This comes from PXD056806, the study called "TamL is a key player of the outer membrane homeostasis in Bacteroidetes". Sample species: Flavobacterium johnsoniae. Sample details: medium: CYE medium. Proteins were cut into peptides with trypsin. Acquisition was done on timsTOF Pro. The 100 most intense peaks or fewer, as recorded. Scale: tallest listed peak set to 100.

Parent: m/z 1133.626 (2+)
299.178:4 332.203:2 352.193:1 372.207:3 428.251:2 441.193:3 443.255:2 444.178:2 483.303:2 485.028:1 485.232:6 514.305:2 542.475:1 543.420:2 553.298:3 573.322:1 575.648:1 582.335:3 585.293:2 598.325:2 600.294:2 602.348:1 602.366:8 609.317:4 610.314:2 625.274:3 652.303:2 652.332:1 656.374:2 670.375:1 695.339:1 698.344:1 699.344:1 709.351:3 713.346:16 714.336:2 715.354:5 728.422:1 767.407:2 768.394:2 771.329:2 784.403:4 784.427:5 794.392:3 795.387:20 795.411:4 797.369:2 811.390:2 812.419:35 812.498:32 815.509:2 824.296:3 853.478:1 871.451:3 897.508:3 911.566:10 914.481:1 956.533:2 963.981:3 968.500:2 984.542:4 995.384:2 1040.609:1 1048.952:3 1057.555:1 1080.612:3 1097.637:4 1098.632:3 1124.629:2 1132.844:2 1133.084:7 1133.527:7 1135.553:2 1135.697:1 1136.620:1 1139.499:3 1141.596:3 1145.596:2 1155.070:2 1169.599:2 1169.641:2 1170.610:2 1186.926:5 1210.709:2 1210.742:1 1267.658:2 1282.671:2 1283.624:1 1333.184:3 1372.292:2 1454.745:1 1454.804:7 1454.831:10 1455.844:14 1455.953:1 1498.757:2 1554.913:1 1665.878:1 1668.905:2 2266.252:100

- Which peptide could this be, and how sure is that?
  NLAADLDVPFLGEVPIVQSIR
Est. probability: 0.99

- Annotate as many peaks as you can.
  352.193 = b4-H2O | 428.251 = int. IVQS | 485.232 = b5 | 598.325 = b6 | 602.366 = y5 | 695.339 = b7-H2O | 713.346 = b7 | 794.392 = b8-H2O | 795.387 = b8-NH3 | 812.419 = b8 | 812.498 = y7 | 911.566 = y8 | 984.542 = y18++ | 1040.609 = y9 | 1080.612 = y10-NH3 | 1097.637 = y10 | 1098.632 = y10 isotope | 1124.629 = p-H2O++ | 1169.641 = b11 | 1210.709 = y11 | 1454.745 = b14 | 1454.831 = y13 | 1455.844 = y13 isotope | 1668.905 = y15 | 2266.252 = p